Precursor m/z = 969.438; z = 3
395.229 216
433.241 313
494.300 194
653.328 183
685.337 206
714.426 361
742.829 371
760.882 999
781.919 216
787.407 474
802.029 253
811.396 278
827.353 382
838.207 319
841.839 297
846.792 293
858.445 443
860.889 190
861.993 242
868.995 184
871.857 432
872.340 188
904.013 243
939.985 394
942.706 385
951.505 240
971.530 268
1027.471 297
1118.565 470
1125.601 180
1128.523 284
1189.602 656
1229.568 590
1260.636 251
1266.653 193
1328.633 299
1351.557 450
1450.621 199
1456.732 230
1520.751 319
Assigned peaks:
433.241 y4
653.328 y6
811.396 y8
1027.471 y10
1128.523 y11
1229.568 y12
1328.633 y13
685.337 b6
1351.557 b12
1450.621 b13
Likeliest peptide: SPVQC(+57.02)IDYSGDEVQVTTTDGTGYSAQK (prob. 90%)
Modifications: carbamidomethylation on C5
Chemical formula: C121H188N32O49S
Calculated mass: 2905.2924 Da
Intensity explained: 24%
Cleavages seen: 10 of 26
Species: Homo sapiens
Order not shown by the fragments: S1-I6, D7-E12, T18-D19, G20-T21, G22-Y23, S24-K27

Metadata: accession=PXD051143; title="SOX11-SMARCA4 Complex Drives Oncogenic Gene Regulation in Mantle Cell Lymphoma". Taxonomy: Homo sapiens. Sample details: strain: JVM2; material: nuclear protein extract; genotype: BioID2-SOX11 fusion; treatment: doxycycline 0.1 ug/mL and biotin 50 uM; time: 24 h; extract: streptavidin pull-down of biotinylated proteins. enzyme=trypsin. Instrument: Orbitrap Fusion Lumos, HCD.